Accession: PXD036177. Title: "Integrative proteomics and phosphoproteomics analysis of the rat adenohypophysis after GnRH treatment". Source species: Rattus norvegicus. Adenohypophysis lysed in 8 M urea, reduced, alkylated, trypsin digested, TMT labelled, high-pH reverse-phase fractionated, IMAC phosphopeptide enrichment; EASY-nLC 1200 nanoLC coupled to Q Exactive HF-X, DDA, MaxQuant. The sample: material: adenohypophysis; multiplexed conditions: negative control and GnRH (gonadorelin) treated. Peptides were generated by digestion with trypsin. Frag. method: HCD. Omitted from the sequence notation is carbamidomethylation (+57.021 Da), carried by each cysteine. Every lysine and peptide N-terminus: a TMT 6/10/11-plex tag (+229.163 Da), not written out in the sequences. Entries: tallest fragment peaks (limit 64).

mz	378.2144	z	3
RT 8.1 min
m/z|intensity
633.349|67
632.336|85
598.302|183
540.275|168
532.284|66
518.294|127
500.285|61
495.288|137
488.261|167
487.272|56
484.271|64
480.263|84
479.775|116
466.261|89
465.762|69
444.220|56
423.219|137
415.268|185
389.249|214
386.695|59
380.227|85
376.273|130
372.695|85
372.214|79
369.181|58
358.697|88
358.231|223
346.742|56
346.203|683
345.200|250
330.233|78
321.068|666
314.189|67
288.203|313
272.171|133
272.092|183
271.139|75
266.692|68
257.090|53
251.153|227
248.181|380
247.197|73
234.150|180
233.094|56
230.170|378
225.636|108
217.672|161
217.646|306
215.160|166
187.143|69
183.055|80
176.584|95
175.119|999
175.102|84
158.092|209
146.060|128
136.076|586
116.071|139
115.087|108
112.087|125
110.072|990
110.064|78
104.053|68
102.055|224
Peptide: RDNETLR
Confidence: 98%
PTMs: only the fixed ones | Chemical formula: C43[13C]4H82N15[15N]O16 | Monoisotopic mass: 1131.6199 Da | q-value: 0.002 | Observed mass: 1131.621 Da
Fragment assignments:
ion	m/z
y1	175.119
tag ion	230.170
y2	288.203
b2++	251.153
E immonium	102.055
y3	389.249
y1-NH3	158.092
b5++	423.219
y4	518.294
R-NH3 immonium	112.087
b4++	372.695
y5	632.336
parent-H2O+++	372.214
b2-NH3	484.271
y4-H2O	500.285